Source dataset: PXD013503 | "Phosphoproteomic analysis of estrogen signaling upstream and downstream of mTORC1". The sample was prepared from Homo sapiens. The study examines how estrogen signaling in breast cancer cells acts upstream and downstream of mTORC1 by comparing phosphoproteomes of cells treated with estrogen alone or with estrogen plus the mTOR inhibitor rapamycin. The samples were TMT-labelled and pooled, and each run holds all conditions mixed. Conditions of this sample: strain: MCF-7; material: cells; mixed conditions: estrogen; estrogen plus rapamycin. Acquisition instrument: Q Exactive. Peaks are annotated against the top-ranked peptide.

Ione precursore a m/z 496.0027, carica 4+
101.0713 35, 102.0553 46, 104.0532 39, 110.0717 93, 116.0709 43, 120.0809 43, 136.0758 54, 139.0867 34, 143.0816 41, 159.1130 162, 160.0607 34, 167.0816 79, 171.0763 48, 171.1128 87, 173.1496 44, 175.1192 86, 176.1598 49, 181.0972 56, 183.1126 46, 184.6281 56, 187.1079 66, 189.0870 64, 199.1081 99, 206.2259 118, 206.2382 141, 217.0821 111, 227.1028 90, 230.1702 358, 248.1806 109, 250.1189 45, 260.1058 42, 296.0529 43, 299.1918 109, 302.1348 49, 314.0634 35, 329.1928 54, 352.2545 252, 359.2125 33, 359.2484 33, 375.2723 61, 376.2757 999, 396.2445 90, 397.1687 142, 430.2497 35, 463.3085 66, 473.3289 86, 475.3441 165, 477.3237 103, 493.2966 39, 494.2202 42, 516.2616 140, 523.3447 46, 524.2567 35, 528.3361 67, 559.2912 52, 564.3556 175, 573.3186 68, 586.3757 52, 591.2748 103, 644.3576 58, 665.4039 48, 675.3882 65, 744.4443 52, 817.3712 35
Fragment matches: 376.2757 (y1); 477.3237 (y2); 564.3556 (y3); 665.4039 (y4); 397.1687 (b1); 494.2202 (b2); 591.2748 (b3); 817.3712 (b5); 359.2484 (y1-NH3); 744.4443 (y5-H2O); 396.2445 (b2-H3PO4); 493.2966 (b3-H3PO4); 302.1348 (int(SVD)); 102.0553 (Imm-E); 230.1702 (whole tag)
Call: (tmt)-S(ph)PPPESVDTPTSTK(tmt)
Confidence: very strong, 99%
Other candidates: -
Chemical formula: C77[13C]8H140N17[15N]2O32P; Monoisotopic mass: 1979.9858 Da; Explained intensity: 40%; Cleavages seen: 8 of 13; Protein match: Proliferation marker protein Ki-67 (MKI67, P46013); Location: 1131-1144; Order not shown by the fragments: P4-E5, S6-P10